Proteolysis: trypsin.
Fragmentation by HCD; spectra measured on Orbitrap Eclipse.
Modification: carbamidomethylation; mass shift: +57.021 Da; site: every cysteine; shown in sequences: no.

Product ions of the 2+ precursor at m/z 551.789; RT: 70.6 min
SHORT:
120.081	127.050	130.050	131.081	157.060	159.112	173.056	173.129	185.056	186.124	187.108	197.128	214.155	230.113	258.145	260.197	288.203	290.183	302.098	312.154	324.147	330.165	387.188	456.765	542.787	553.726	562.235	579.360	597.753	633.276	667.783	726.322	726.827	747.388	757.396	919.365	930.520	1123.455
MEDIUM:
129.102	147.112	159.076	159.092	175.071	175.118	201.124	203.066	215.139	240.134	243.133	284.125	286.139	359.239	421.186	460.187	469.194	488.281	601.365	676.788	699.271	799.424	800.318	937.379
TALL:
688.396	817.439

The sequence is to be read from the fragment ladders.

From precursor m/z 551.789 and charge 2+, the neutral mass comes to 1101.563 Da.

In the y series, reading runs from the C-terminus and begins at water plus a proton (19.018):
y1 175.118: +156.100 = R
y2 288.203: +113.085 = L/I
y3 359.239: +71.036 = A
y4 488.281: +129.042 = E
y5 601.365: +113.084 = L/I
y6 688.396: +87.031 = S
y7 817.439: +129.043 = E
y8 930.520: +113.081 = L/I
Subtracting the last y ion from MH+: 172.05 = maybe D + G; order not shown

Starting from a proton (1.007), the b series reads from the N-terminus:
b2 173.056: +172.049 = maybe D + G; order not shown
b3 286.139: +113.083 = L/I

What the steps support is {172.049}LESLEALR; they leave the rest open. Each L may be isoleucine.

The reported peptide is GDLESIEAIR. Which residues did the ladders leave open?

The gap of 172.049 is GD, calculated 172.048.
The peptide's calculated mass is 1101.567 Da.

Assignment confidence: very strong, 99%
Marked peaks: 173.06 b2 | 173.13 int. SI-CO | 175.12 y1 | 201.12 int. SI | 215.14 int. LE-CO | 243.13 int. LE | 258.15 a3 | 286.14 b3 | 288.20 y2 | 312.15 int. LES-H2O | 330.17 int. LES | 359.24 y3 | 488.28 y4 | 542.79 precursor-H2O^2 | 601.37 y5 | 688.40 y6 | 726.32 b7-H2O | 799.42 y7-H2O | 817.44 y7 | 930.52 y8
Probably co-isolated: DSVSAAWHTYDMDR (3+, m/z 551.90): 203.07 b2 | 421.19 y3 | 699.27 y5 | 800.32 y6 | 937.38 y7 | 1123.46 y8